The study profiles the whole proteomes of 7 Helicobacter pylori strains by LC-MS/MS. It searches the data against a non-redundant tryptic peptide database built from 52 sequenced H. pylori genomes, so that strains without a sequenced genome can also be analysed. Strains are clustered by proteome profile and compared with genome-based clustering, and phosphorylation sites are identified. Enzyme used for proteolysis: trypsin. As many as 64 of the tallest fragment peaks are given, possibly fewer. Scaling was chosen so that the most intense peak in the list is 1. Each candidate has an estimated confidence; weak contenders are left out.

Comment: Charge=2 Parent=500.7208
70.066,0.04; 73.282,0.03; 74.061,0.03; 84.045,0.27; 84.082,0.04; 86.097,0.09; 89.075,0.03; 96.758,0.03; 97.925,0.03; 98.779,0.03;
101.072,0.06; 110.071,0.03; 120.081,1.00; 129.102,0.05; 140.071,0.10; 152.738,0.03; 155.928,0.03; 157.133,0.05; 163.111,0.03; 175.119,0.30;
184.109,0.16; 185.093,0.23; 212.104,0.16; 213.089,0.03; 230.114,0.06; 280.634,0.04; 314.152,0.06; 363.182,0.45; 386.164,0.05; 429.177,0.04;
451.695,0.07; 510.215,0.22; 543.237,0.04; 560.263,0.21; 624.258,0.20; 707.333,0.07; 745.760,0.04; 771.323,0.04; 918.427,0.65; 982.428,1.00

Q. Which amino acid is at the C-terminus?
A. The residue is arginine (R).

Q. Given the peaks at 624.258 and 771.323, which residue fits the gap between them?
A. The spacing of 147.065 matches phenylalanine (F), whose residue mass is 147.068.

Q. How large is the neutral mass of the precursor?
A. By the relation M = (m/z − 1.00728) × 2, M is 999.427 Da.

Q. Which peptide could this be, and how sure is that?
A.
1. QTFNM[Oxidation]GMR, 95%

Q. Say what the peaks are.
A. 120.081: imm F | 363.182: y3 | 175.119: y1 | 84.045: imm Q-NH3 | 510.215: y4 | 560.263: y5-CH4SO | 624.258: y5 | 212.104: b2-H2O | 707.333: y6-CH4SO | 230.114: b2 | 101.072: a1 | 386.164: y6²⁺ | 771.323: y6 | 213.089: b2-NH3 | 74.061: imm T

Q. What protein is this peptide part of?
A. TonB-dependent receptor family protein (F7209_00460, A0ABD6HGR4, Helicobacter pylori), residues 427 to 434 (other genes whose proteins hold it: 25).

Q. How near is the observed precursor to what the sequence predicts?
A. We calculate m/z 500.7206, so the error is +0.4 ppm.

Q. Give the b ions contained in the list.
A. b2.